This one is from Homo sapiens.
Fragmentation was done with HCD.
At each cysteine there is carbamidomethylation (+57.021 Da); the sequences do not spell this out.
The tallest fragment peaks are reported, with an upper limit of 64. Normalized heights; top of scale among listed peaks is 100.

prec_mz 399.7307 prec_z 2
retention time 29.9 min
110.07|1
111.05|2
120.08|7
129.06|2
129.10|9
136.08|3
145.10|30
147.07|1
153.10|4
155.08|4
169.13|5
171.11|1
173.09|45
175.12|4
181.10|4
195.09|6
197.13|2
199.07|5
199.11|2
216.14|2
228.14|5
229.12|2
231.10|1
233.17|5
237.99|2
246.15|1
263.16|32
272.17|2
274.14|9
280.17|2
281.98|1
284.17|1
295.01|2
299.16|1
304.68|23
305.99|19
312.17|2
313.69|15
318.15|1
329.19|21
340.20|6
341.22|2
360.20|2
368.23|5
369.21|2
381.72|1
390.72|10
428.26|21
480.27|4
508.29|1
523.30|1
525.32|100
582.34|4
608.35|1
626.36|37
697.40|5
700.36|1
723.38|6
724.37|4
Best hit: TATPVGPR, 99%
Chemical formula: C34H59N11O11
Mass error: +9.1 ppm
Matched intensity: 76%
Organism: Homo sapiens
Observed mass: 797.447 Da
Annotation: 145.10 a2; 155.08 b2-H2O; 169.13 internal PV-CO; 171.11 internal TP-CO; 173.09 b2; 175.12 y1; 181.10 internal TP-H2O; 197.13 internal PV; 199.11 internal TP; 246.15 a3; 263.16 y5 2+; 272.17 y2; 274.14 b3; 304.68 y6-H2O 2+; 312.17 y3-NH3; 313.69 y6 2+; 329.19 y3; 340.20 y7-H2O 2+; 390.72 precursor-H2O 2+; 428.26 y4; 508.29 y5-NH3; 525.32 y5; 608.35 y6-H2O; 626.36 y6; 697.40 y7